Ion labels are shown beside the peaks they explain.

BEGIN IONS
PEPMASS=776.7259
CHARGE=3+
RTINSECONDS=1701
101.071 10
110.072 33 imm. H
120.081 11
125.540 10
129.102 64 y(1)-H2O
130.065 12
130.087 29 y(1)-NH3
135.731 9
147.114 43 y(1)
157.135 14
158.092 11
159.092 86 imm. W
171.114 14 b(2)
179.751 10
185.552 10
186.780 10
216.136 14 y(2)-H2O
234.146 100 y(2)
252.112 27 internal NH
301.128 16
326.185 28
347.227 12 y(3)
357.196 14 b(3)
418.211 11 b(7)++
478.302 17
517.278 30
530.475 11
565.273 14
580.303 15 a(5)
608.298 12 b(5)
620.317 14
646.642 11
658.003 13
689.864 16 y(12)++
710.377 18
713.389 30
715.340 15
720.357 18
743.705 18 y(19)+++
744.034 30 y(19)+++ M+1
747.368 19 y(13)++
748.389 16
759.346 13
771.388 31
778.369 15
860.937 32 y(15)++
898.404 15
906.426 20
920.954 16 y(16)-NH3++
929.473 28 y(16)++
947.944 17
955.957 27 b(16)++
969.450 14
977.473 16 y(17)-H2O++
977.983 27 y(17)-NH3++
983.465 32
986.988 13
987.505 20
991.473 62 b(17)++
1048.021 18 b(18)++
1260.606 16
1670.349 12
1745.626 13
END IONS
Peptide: VAWNHNLDTNTNRPYNAISK
Match probability: 99%
Modifications: none | Theoretical neutral mass: 2327.1407 Da | Precursor mass error: +6.5 ppm | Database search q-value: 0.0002 | Organism: Saccharomyces cerevisiae | Neutral mass: 2327.156 Da | Order not fixed by the main ion series: N6-L7, T9-N16

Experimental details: The origin of the sample is Saccharomyces cerevisiae. Sample conditions: material: mitochondria; genotype: fmp40 deletion; method: Orbitrap Exploris 480, DDA positive mode. Cleavage enzyme: trypsin. Ion dissociation was performed by HCD.